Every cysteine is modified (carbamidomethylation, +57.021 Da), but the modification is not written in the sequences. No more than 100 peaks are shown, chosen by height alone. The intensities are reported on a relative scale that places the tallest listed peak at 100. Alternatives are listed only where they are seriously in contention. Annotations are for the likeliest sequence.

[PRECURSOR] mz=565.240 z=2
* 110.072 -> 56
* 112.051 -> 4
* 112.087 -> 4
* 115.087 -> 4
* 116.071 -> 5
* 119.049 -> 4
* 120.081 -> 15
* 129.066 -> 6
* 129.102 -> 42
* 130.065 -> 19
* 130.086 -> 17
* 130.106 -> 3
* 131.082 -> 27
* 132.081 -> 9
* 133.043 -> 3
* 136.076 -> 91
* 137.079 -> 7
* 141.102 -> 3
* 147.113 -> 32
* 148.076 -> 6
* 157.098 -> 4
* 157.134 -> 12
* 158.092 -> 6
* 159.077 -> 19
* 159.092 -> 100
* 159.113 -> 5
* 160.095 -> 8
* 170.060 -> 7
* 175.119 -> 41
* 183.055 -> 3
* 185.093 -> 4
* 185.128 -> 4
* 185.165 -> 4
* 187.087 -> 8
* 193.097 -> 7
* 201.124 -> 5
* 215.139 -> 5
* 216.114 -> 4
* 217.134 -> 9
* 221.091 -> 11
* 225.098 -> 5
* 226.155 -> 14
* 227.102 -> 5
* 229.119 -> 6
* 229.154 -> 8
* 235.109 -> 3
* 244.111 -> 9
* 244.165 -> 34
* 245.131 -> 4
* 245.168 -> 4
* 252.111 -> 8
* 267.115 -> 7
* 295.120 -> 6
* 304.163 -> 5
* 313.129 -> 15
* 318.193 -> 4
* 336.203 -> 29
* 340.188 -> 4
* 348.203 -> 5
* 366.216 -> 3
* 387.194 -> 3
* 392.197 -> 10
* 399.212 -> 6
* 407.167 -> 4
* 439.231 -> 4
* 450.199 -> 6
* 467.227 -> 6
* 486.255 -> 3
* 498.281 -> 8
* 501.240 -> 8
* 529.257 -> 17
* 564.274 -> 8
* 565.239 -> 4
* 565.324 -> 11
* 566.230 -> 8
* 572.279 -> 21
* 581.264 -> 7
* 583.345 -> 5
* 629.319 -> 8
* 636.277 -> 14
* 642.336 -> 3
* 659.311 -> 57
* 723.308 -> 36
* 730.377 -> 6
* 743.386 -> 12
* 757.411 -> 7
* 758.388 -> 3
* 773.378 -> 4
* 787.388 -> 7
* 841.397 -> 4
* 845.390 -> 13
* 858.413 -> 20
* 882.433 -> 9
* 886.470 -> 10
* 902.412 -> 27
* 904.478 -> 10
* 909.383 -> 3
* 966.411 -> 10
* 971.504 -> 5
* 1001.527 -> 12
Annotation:
| m/z | ion |
|---|---|
| 175.119 | y1 |
| 304.163 | y2 |
| 636.277 | y5 |
| 723.308 | y6 |
| 909.383 | y7 |
| 966.411 | y8 |
| 221.091 | b2 |
| 407.167 | b3 |
| 158.092 | y1-NH3 |
| 501.240 | y4-CH4SO |
| 572.279 | y5-CH4SO |
| 659.311 | y6-CH4SO |
| 845.390 | y7-CH4SO |
| 902.412 | y8-CH4SO |
| 193.097 | a2 |
| 565.239 | parent^2 |
| 112.087 | Imm-R-NH3 |
| 136.076 | Imm-Y |
| 159.092 | Imm-W |
| 137.079 | Imm-Y M+1 |
| 160.095 | Imm-W M+1 |
Peptide call: YGWSANM[+15.9949]ER [80%]

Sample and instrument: Organisms in this study: Spodoptera frugiperda and Trichoplusia ni. Conditions of this sample: strain: Sf21; material: cells; extract: tryptic peptides, high pH reversed-phase prefractionated; method: MaxQuant Andromeda peak list, HCD FTMS. enzyme=trypsin. Charge deconvolution was applied to those fragments whose charge was readable.